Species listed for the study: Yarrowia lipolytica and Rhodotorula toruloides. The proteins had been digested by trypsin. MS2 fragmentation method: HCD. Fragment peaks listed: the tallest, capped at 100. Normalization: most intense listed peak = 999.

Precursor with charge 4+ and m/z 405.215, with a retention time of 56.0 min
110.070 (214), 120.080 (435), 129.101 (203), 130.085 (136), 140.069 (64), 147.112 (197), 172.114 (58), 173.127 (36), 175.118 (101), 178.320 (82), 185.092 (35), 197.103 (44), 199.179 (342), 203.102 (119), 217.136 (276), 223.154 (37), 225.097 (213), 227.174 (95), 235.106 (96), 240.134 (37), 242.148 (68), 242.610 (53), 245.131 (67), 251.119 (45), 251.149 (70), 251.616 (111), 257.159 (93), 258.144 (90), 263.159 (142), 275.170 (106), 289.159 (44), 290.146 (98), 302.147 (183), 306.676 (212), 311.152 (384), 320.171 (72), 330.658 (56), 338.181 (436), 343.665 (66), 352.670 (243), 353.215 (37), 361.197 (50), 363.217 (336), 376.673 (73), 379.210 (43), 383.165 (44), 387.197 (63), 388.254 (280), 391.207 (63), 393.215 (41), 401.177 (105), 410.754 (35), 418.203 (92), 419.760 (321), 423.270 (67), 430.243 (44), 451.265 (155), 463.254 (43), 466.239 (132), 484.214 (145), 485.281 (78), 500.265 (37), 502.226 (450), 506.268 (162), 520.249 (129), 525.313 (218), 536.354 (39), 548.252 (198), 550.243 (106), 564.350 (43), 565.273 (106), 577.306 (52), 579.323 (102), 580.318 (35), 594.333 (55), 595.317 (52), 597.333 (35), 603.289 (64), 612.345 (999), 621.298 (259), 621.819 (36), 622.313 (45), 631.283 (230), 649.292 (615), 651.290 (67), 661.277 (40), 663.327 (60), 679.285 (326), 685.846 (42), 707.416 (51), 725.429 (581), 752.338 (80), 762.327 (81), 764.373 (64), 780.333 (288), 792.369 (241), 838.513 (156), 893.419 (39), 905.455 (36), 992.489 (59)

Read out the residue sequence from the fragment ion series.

Given a precursor m/z of 405.215 and a charge of 4+, the neutral mass equals 1616.831 Da.

Here is the y series, read from the C-terminus and starting from water plus a proton (19.018):
y1 147.112: +128.094 = K
y2 275.170: +128.058 = Q
y3 388.254: +113.084 = L/I
y4 525.313: +137.059 = H
y5 612.345: +87.032 = S
y6 725.429: +113.084 = L/I
y7 838.513: +113.084 = L/I
Difference between MH+ and the last y ion: 779.33 = a gap of unknown composition

The b series goes from the N-terminus, and its starting value is a proton (1.007):
b 387.197: +386.190 = a gap of unknown composition
b 502.226: +115.029 = D
b 649.292: +147.066 = F
b 780.333: +131.041 = M
b 893.419: +113.086 = L/I

That gives <gap 386.190>DFMLLSHLQK; these steps do not settle the rest. L is written for L/I.

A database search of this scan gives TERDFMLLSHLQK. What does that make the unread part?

386.190: TER, 386.191 by calculation
Whole peptide: calculated 1616.834 Da, measured 1616.831.

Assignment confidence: 99%
Labelled peaks:
612.345,y5
649.292,b5
725.429,y6
502.226,b4
338.181,internal-LSH
120.080,imm. F
199.179,internal-LL-28
363.217,y6^2+
419.760,y7^2+
780.333,b6
388.254,y3
217.136,internal-ML-28
621.298,a5
631.283,b5-18
525.313,y4
110.070,imm. H
225.097,internal-SH
306.676,y5^2+
129.101,y1-18
147.112,y1
506.268,y12^3+
838.513,y7
451.265,internal-LLSH
484.214,b4-18
263.159,y4^2+
130.085,y1-17
466.239,internal-SHLQ
203.102,a2
251.616,b4^2+
275.170,y2
550.243,internal-RDFM
401.177,internal-ERD
227.174,internal-LL
257.159,y2-18
258.144,y2-17
762.327,b6-18
752.338,a6
485.281,y8^2+
320.171,internal-LSH-18
251.149,internal-HL
242.148,internal-LQ
245.131,internal-ML
387.197,b3
594.333,y5-18
242.610,b4-18^2+
595.317,y5-17
707.416,y6-18
197.103,internal-SH-28
383.165,internal-ERD-18
379.210,internal-HLQ
463.254,y11^3+
893.419,b7
223.154,internal-HL-28
410.754,y7-18^2+